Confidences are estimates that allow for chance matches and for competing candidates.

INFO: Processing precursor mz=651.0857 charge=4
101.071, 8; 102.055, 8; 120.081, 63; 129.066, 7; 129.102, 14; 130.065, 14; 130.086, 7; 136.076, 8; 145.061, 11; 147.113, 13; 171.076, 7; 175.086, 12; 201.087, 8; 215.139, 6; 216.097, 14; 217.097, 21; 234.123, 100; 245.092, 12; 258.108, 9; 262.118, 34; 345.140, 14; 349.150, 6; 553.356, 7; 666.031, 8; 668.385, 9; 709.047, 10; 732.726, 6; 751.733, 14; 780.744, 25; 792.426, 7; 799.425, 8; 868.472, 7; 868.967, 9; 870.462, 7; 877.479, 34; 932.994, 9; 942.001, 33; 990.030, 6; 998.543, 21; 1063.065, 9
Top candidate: NFSGAELEGLVRAAQSTAMN[+0.9840]RHIK - probable
Calculated mass: 2600.3129 Da
Explained intensity: 89%
Bond coverage: 13 of 23
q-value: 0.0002
From protein: Vesicle-fusing ATPase (NSF, P46459)
Organism: Homo sapiens
Measured neutral mass: 2600.314 Da
Residues whose order the peaks leave open: N1-F2, G9-L10, V11-T17, R21-I23
Peak assignments: 147.113 = y1, 553.356 = y4, 668.385 = y5, 799.425 = y6, 870.462 = y7, 792.426 = y14++, 877.479 = y16++, 942.001 = y17++, 998.543 = y18++, 666.031 = y18+++, 1063.065 = y19++, 709.047 = y19+++, 732.726 = y20+++, 751.733 = y21+++, 780.744 = y22+++, 262.118 = b2, 349.150 = b3, 129.102 = y1-H2O, 130.086 = y1-NH3, 868.472 = y16-H2O++, 868.967 = y16-NH3++, 932.994 = y17-H2O++, 990.030 = y18-NH3++, 245.092 = b2-NH3, 234.123 = a2, 129.066 = int GA, 145.061 = int SG, 201.087 = int AE, 216.097 = int QS, 258.108 = int GAE, 345.140 = int SGAE, 101.071 = immonium Q, 102.055 = immonium E, 120.081 = immonium F

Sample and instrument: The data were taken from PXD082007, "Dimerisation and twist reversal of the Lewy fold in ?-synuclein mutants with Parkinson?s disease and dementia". The sample under study is from Homo sapiens. Experimental condition: material: brain; extract: sarkosyl-insoluble fraction; clinical group: Parkinson's disease; method: label-free LC-MS/MS, Q Exactive Plus. The proteins had been digested by trypsin. Fragmentation type: HCD.